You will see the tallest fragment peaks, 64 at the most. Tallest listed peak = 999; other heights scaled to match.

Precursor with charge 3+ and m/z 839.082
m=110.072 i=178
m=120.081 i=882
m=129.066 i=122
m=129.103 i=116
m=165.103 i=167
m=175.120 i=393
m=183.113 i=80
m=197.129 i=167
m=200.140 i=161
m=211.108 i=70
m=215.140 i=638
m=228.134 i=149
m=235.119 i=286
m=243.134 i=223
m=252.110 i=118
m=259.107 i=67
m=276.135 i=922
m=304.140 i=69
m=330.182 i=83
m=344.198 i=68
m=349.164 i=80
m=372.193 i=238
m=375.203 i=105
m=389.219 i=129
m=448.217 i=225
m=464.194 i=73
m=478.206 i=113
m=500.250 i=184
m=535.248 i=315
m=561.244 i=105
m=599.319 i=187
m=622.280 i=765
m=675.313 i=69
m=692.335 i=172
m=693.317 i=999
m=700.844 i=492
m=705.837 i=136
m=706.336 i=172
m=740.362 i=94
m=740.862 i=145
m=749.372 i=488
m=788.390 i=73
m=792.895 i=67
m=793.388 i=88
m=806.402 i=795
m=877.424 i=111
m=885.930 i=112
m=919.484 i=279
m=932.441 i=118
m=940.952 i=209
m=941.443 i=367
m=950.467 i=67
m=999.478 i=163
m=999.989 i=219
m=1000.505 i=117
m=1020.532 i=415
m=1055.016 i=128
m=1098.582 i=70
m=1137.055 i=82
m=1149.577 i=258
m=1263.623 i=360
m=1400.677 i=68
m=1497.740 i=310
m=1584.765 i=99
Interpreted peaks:
175.120 y1 +R
448.217 y4 +GTD
535.248 y5 +S
622.280 y6 +S
693.317 y7 +A
806.402 y8 +L
919.484 y9 +I
1020.532 y10 +T
1149.577 y11 +E
1263.623 y12 +N
1400.677 y13 +H
700.844 y13++
1497.740 y14 +P
749.372 y14++
1584.765 y15 +S
885.930 y16++ +W
1137.055 y20++
243.134 b2 +EI
675.313 y7-H2O
788.390 y8-H2O
692.335 y13-NH3++
740.362 y14-H2O++
740.862 y14-NH3++
940.952 y17-H2O++
941.443 y17-NH3++
1055.016 y19-NH3++
372.193 b3-H2O
500.250 b4-H2O
599.319 b5-H2O
215.140 a2
200.140 internal-QV-CO
228.134 internal-QV
235.119 internal-PH
252.110 internal-HN
276.135 internal-FQ
349.164 internal-PHN
375.203 internal-FQV
389.219 internal-IFQ
478.206 internal-PHNE
110.072 imm(H)
120.081 imm(F)
Proposed peptides:
- EIFQVQWSPHNETILASSGTDR (prob. 0.99)
PTMs: none
Elemental formula: C110H167N31O37
Theoretical neutral mass: 2514.2139 Da
Bonds covered: 15 of 21
Precursor neutral mass: 2514.224 Da
Order not shown by the fragments: E1-I2, F3-Q6, G19-D21

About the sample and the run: Material from Homo sapiens was analysed. Ion dissociation was performed by HCD.